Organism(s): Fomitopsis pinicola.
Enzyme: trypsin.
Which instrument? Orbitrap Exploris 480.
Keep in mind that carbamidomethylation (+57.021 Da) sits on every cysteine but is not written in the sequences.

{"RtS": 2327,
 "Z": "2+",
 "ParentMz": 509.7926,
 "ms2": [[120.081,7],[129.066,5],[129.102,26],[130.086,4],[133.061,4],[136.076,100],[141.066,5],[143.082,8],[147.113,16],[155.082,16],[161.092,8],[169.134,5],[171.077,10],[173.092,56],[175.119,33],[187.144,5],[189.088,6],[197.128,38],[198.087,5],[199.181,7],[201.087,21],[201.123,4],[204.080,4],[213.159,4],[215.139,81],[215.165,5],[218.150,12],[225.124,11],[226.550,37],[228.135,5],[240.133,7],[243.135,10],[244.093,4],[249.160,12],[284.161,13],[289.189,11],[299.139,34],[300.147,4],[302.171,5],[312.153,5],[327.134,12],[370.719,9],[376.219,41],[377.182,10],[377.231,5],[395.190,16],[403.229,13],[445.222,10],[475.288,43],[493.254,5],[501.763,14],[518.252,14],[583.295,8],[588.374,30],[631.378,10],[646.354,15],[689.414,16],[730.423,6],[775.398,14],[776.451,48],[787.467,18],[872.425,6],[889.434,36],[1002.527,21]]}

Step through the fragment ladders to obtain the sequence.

Taking the precursor at m/z 509.7926 with its charge of 2+, we get a neutral mass of 1017.571 Da.

We read the y series from the C-terminus, starting from water plus a proton (19.018):
y1 147.113: +128.095 = K
y2 218.150: +71.037 = A
y3 289.189: +71.039 = A
y4 376.219: +87.030 = S
y5 475.288: +99.069 = V
y6 588.374: +113.086 = L/I
y7 689.414: +101.040 = T
y8 776.451: +87.037 = S
How far from the last y ion to MH+? 242.13 = a gap (could be E + L/I, or K + N, in either order)

What the steps support is <gap 242.13>STLVSAAK; they leave the rest open. Any L could be I.

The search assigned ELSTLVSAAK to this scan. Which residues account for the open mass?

The gap of 242.13 is EL, calculated 242.127.
Total: 1017.571 Da calculated, 1017.571 Da from the precursor.

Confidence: firm, 99%
Peak assignments:
y1: 147.113
y2: 218.150
y3: 289.189
y4: 376.219
y5: 475.288
y6: 588.374
y7: 689.414
y8: 776.451
b2: 243.135
y1-H2O: 129.102
y1-NH3: 130.086
y2-NH3: 201.123
b2-H2O: 225.124
b3-H2O: 312.153
a2: 215.139
a3: 302.171
Apparently also in the isolation window: AEYYLNEKDLDR, 3+, precursor 510.25. Ions: y1 175.119, b2 201.087, y3 403.229, y5 646.354, y6 775.398, y7 889.434, y8 1002.527